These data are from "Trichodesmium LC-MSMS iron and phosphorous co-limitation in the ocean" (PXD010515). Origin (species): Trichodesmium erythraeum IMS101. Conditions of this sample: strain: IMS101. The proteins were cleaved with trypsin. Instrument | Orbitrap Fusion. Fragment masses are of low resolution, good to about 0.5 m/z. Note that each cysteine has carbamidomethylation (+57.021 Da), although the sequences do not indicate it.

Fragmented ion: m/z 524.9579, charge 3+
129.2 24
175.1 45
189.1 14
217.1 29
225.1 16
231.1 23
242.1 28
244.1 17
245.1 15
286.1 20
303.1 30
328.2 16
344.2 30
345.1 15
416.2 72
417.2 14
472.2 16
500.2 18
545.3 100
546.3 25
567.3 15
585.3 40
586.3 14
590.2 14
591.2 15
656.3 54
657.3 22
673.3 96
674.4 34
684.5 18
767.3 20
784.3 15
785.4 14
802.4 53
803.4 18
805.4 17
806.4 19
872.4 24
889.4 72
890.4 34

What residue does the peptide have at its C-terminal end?
Arginine, symbol R.

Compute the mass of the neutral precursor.
1571.852 Da, found by subtracting 1.00728 from the m/z and multiplying the difference by 3.

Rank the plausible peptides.
1. LKTELVSEQELQR - firm, 99%

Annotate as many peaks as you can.
175.1 (y1) | 225.1 (b2-NH3) | 242.1 (b2) | 286.1 (y2-NH3) | 303.1 (y2) | 416.2 (y3) | 417.2 (y3 iso1) | 472.2 (b4) | 545.3 (y4) | 546.3 (y4 iso1) | 567.3 (b5-H2O) | 585.3 (b5) | 586.3 (b5 iso1) | 656.3 (y5-NH3) | 657.3 (y5-NH3 iso1) | 673.3 (y5) | 674.4 (y5 iso1) | 684.5 (b6) | 802.4 (y6) | 803.4 (y6 iso1) | 872.4 (y7-NH3) | 889.4 (y7) | 890.4 (y7 iso1)